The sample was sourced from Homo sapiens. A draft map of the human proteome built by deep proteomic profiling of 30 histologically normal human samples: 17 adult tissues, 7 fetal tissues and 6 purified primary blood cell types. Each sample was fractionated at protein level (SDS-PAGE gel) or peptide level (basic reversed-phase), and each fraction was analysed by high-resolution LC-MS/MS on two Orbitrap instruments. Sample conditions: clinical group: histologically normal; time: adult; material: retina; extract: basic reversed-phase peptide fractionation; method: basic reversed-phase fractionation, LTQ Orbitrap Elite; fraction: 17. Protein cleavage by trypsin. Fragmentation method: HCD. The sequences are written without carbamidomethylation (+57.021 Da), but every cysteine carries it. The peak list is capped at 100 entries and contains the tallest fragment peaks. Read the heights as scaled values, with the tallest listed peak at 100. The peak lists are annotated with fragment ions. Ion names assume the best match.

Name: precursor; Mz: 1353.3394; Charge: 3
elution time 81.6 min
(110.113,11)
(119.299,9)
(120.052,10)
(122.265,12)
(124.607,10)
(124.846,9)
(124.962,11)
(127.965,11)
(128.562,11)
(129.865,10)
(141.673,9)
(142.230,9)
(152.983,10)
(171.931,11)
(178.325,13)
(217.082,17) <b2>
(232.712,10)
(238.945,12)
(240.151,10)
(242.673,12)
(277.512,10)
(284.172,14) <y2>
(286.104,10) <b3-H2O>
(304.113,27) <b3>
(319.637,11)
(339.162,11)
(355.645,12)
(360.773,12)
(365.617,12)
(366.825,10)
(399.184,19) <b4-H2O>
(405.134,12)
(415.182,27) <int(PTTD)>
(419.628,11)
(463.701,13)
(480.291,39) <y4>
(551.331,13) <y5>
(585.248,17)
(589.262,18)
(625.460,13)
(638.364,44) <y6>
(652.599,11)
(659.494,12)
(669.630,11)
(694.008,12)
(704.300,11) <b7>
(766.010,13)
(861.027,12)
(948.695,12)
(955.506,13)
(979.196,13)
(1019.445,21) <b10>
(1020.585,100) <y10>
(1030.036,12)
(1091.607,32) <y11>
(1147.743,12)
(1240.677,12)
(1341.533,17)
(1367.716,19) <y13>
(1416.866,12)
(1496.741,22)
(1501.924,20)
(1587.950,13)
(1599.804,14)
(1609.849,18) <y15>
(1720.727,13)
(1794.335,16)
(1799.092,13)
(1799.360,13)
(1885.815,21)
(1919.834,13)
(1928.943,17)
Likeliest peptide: TDSLTGEDSLLDCSLLSNPTTDLLEEFAPTAISAPVHK
ID confidence: 0.90
Alternatives: none in contention
Elemental formula: C175H281N43O65S; Calculated mass: 4056.9725 Da; Mass error: +5.9 ppm; Share of listed intensity explained: 37%; Source protein: AP2-associated protein kinase 1 (AAK1, Q2M2I8); Position in protein: 856-893; Observed mass: 4056.996 Da; Order not shown by the fragments: T1-D2, L4-E7, D8-L10, L11-L23, L24-E25, E26-F27, P29-I32, P35-V36, H37-K38